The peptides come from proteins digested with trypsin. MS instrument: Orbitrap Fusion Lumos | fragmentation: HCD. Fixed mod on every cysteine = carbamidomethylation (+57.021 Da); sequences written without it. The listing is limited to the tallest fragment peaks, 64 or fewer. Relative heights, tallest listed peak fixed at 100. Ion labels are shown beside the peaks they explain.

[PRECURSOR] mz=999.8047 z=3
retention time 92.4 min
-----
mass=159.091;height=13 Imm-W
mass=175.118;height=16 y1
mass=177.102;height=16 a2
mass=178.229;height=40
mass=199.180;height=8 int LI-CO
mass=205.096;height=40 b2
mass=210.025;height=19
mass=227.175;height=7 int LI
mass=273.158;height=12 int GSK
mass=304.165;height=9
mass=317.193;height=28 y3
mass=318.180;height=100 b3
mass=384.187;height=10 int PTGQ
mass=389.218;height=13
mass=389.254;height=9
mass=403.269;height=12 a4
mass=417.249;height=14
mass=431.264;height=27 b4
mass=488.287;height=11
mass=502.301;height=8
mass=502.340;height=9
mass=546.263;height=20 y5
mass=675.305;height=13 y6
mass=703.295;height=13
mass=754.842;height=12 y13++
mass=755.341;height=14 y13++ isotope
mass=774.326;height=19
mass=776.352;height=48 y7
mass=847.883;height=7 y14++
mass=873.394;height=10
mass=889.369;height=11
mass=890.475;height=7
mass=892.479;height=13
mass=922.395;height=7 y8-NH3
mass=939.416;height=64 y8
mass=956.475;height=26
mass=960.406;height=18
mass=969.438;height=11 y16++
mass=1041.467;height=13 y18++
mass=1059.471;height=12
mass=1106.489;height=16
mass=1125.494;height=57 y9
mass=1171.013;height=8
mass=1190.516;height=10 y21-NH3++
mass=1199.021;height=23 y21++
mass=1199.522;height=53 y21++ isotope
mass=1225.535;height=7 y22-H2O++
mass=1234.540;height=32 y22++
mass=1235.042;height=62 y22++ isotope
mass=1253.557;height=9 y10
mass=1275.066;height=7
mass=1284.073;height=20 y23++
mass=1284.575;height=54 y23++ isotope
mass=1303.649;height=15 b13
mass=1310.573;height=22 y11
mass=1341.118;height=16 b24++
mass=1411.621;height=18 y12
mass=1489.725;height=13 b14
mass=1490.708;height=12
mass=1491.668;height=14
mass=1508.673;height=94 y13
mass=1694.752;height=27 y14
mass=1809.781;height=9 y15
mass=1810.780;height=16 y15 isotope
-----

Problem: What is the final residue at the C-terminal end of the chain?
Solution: Arginine [R].

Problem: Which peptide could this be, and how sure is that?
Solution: GFLIVAGEEGSKDWPTGQWYTENDAAR [secure, 99%]

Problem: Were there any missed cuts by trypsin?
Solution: Uncut after K12; total 1.

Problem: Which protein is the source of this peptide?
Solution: Reelin domain-containing protein (A0A8W8KD97, Magallana gigas), residues 81 to 107; the same sequence is also encoded elsewhere (other genes: 2).

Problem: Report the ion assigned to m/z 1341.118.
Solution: It is b24++ at m/z 1341.118: the first 24 residues (GFLIVAGEEGSKDWPTGQWYTEND), charge 2+.